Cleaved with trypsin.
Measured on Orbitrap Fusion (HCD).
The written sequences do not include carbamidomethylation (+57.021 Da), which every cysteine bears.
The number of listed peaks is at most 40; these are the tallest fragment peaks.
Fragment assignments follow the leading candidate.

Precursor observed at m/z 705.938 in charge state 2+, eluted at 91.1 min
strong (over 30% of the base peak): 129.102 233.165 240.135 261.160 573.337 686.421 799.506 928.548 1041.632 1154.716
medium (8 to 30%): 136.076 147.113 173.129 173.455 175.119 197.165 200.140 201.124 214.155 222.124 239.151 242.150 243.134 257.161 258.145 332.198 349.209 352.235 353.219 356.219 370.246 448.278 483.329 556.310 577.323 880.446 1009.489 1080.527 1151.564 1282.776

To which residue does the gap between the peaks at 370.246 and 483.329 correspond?
Delta = 113.083; match: leucine or isoleucine (L/I) (residue mass 113.084).

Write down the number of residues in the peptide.
12 residues long.

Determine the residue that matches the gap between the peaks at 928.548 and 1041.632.
A difference of 113.084 is observed; it matches leucine or isoleucine (L/I), residue mass 113.084.

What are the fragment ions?
1041.632	y9
1154.716	y10
928.548	y8
799.506	y7
573.337	y5
686.421	y6
240.135	b2-NH3
239.151	b2-H2O
1282.776	y11
370.246	b3
173.129	int. SL-CO
175.119	y1
556.310	y5-NH3
257.161	b2
352.235	b3-H2O
201.124	int. SL
242.150	int. QI
353.219	b3-NH3
483.329	b4
214.155	int. QI-CO
356.219	int. ILE
243.134	int. LE

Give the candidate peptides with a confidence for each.
KQILEILPTSLR
Match confidence: very strong, 99%
Likely co-fragmented peptide: LFAAETAMEVTTK, charge 2, m/z 706.36; its peaks: y1 147.113, b2 261.160, b3 332.198, y3 349.209, y4 448.278, y5 577.323, y8 880.446, y9 1009.489, y10 1080.527, y11 1151.564